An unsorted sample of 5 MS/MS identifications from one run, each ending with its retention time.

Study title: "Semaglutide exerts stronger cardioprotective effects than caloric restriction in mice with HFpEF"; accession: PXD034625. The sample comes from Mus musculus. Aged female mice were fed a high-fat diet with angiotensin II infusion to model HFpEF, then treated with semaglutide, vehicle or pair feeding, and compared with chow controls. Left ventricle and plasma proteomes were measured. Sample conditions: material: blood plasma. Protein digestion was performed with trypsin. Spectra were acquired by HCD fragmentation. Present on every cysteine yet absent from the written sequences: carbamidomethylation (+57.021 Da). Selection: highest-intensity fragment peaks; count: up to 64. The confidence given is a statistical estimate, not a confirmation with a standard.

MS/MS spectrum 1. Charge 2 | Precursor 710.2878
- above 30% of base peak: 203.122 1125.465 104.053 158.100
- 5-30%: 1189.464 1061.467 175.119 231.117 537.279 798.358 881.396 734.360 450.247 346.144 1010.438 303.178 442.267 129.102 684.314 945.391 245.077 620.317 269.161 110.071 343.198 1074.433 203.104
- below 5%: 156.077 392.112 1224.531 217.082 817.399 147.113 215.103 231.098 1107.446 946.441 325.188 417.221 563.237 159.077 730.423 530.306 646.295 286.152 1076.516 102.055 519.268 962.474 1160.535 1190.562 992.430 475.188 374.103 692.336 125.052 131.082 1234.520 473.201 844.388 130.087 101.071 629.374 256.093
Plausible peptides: {"MVDEM(+15.99)NM(+15.99)SFQR": "99%"}
Assignments:
101.071  imm(Q)
102.055  imm(E)
104.053  imm(M)
175.119  y1
203.122  a2
215.103  int(VD)
217.082  int(DE-CO)
231.117  b2
245.077  int(DE)
286.152  y2-NH3
303.178  y2
346.144  b3
374.103  int(DEM(+15.99)-H2O)
392.112  int(DEM(+15.99))
450.247  y3
473.201  y7++
475.188  b4
519.268  y4-H2O
537.279  y4
620.317  y5-CH4SO
684.314  y5
734.360  y6-CH4SO
798.358  y6
881.396  y7-CH4SO
945.391  y7
1010.438  y8-CH4SO
1074.433  y8
1125.465  y9-CH4SO
1189.464  y9
1224.531  y10-CH4SO
RT (min): 15.6

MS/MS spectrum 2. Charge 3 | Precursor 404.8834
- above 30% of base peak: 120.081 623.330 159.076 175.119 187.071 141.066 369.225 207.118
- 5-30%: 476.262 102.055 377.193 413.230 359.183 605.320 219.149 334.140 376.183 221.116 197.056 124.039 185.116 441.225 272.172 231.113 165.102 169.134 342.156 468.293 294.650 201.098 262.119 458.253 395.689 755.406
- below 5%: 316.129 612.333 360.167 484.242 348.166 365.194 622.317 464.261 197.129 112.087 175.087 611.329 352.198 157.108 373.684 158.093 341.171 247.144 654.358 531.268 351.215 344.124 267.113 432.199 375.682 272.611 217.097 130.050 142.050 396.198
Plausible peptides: {"FNPVTGEVPPR": "99%"}
Assignments:
102.055  imm(E)
112.087  imm(R-NH3)
120.081  imm(F)
157.108  y1-H2O
158.093  y1-NH3
175.119  y1
185.116  y3++
262.119  b2
272.172  y2
351.215  y3-H2O
352.198  y3-NH3
369.225  y3
468.293  y4
476.262  y9++
484.242  int(PVTGE)
654.358  y6
755.406  y7
RT (min): 27.6

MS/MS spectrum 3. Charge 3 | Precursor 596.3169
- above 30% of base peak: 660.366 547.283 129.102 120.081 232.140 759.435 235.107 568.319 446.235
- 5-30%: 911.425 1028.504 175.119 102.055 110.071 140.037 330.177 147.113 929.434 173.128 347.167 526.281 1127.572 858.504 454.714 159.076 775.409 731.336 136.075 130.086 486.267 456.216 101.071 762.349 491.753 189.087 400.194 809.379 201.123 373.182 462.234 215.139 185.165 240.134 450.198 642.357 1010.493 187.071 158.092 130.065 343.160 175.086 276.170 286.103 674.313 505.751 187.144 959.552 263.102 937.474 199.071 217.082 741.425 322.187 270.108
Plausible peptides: {"FKDAPDGPTVVLTVDGR": "99%"}
Assignments:
120.081  imm(F)
158.092  y1-NH3
159.076  int(DA-CO)
173.128  int(TV-CO)
175.119  y1
187.071  int(DA)
187.144  int(LT-CO)
201.123  int(TV)
215.139  int(LT)
232.140  y2
270.108  int(PDG)
276.170  b2
347.167  y3
373.182  b3-H2O
446.235  y4
456.216  b9-H2O++
462.234  b4
505.751  b10-H2O++
547.283  y5
642.357  y6-H2O
660.366  y6
674.313  b6
731.336  b7
741.425  y7-H2O
759.435  y7
858.504  y8
911.425  b9-H2O
929.434  b9
959.552  y9
1010.493  b10-H2O
1028.504  b10
1127.572  b11
RT (min): 35.5

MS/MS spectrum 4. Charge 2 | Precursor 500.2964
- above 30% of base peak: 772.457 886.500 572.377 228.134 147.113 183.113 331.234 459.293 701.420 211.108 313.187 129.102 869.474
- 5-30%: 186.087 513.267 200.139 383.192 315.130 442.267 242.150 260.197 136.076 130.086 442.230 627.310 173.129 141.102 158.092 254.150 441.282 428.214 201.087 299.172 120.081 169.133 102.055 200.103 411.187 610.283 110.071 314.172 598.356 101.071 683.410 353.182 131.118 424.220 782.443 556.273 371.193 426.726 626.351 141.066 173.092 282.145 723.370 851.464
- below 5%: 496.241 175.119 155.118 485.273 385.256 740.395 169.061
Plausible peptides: {"INAEIQALK": "99%"}
Assignments:
101.071  imm(Q)
102.055  imm(E)
129.102  y1-H2O
130.086  y1-NH3
147.113  y1
158.092  int(NA-CO)
173.092  int(AE-CO)
186.087  int(NA)
200.103  int(QA)
200.139  a2
201.087  int(AE)
211.108  b2-NH3
228.134  b2
242.150  int(IQ)
260.197  y2
282.145  b3-NH3
299.172  b3
313.187  int(IQA)
314.172  int(AEI)
315.130  int(NAE)
331.234  y3
353.182  int(EIQ-H2O)
371.193  int(EIQ)
411.187  b4-NH3
428.214  b4
441.282  y4-H2O
442.230  int(AEIQ)
442.267  y4-NH3
459.293  y4
572.377  y5
683.410  y6-H2O
701.420  y6
723.370  b7-NH3
740.395  b7
772.457  y7
869.474  y8-NH3
886.500  y8
RT (min): 26.2

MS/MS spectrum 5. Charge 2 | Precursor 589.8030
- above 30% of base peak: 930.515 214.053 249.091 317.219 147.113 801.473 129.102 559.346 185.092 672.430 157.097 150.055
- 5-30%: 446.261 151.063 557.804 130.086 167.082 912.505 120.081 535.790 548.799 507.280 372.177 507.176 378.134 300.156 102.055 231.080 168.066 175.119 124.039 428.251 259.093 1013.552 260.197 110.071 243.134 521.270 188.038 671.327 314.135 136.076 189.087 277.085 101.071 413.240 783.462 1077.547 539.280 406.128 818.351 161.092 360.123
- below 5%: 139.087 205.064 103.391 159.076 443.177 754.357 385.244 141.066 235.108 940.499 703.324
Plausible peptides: {"TM(+15.99)EEILEGLK": "99%"}
Assignments:
102.055  imm(E)
129.102  y1-H2O
130.086  y1-NH3
147.113  y1
185.092  b2-CH4SO
231.080  b2-H2O
243.134  int(EI)
249.091  b2
259.093  int(EE)
260.197  y2
277.085  int(M(+15.99)E)
300.156  int(LEG)
314.135  b3-CH4SO
317.219  y3
360.123  b3-H2O
372.177  int(EEI)
378.134  b3
406.128  int(M(+15.99)EE)
413.240  int(ILEG)
428.251  y4-H2O
443.177  b4-CH4SO
446.261  y4
507.176  b4
507.280  y9-CH4SO++
539.280  y9++
557.804  precursor-CH4SO++
559.346  y5
672.430  y6
783.462  y7-H2O
801.473  y7
912.505  y8-H2O
930.515  y8
1013.552  y9-CH4SO
1077.547  y9
RT (min): 42.3